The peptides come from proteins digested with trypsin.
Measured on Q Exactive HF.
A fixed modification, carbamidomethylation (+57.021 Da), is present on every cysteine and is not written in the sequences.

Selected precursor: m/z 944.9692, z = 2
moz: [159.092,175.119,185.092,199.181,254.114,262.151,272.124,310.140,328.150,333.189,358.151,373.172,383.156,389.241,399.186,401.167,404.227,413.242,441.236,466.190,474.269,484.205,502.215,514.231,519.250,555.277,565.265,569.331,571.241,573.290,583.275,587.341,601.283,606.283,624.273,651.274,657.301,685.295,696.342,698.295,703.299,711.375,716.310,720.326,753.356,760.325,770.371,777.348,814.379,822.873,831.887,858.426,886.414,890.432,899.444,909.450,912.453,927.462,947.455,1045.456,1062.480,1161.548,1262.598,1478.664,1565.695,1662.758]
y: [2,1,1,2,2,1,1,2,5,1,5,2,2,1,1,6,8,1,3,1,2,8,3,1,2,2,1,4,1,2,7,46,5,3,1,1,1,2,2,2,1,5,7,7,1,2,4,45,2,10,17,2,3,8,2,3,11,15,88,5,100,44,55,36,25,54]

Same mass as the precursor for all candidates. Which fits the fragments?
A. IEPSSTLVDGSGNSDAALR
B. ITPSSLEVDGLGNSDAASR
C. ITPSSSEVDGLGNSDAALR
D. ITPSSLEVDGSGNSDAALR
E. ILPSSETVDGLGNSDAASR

E

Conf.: 99%
Interpreted peaks:
175.119 y(1)
185.092 int(PS)
199.181 a(2)
254.114 int(PSS-H2O)
262.151 y(2)
272.124 int(PSS)
333.189 y(3)
373.172 int(TVDG)
401.167 int(PSSE)
404.227 y(4)
502.215 int(PSSET)
519.250 y(5)
601.283 int(PSSETV)
606.283 y(6)
703.299 y(7)-NH3
720.326 y(7)
760.325 y(8)-NH3
777.348 y(8)
822.873 y(17)-H2O^2+
831.887 y(17)^2+
890.432 y(9)
947.455 y(10)
1045.456 y(11)-NH3
1062.480 y(11)
1161.548 y(12)
1262.598 y(13)
1478.664 y(15)
1565.695 y(16)
1662.758 y(17)